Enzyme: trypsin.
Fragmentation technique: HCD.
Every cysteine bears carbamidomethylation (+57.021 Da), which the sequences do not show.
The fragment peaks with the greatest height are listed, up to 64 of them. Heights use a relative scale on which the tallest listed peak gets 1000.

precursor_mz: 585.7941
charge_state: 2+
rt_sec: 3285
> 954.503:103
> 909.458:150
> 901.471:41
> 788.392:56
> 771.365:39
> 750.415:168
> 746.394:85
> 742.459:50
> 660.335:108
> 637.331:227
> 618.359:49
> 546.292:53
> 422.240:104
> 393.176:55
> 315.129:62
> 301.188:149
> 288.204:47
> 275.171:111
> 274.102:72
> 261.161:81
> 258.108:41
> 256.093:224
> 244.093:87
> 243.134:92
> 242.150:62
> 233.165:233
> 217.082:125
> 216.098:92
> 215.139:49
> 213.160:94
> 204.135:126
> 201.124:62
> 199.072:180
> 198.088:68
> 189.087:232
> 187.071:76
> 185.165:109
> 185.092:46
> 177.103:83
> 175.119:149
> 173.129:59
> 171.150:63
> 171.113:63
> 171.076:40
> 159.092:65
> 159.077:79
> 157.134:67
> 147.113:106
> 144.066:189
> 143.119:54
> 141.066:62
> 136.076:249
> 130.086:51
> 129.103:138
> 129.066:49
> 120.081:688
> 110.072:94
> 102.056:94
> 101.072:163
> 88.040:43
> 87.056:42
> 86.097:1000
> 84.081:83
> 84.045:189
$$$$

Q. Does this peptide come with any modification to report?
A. No, none.

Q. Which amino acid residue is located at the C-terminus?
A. It is lysine (K).

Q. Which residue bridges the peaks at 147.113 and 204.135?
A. The spacing comes out at 57.022. That corresponds to glycine (G), residue mass 57.021.

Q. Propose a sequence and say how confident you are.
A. DTGFLSQFAGK
Confidence in the match: almost certain, 99%
Close rivals: none found

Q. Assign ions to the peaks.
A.
ion	m/z
imm. Q-NH3	84.045
imm. K-NH3	84.081
imm. L/I	86.097
a1	88.040
imm. Q	101.072
imm. F	120.081
internal AG	129.066
y1-H2O	129.103
y1-NH3	130.086
internal TG-H2O	141.066
y1	147.113
internal TG	159.077
internal LS-CO	173.129
a2	189.087
internal SQ-H2O	198.088
b2-H2O	199.072
internal LS	201.124
y2	204.135
internal SQ	216.098
b2	217.082
internal FL-CO	233.165
b3-H2O	256.093
internal FL	261.161
b3	274.102
y3	275.171
y4	422.240
y6	637.331
y7	750.415
y9	954.503

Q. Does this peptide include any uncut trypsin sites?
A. None present.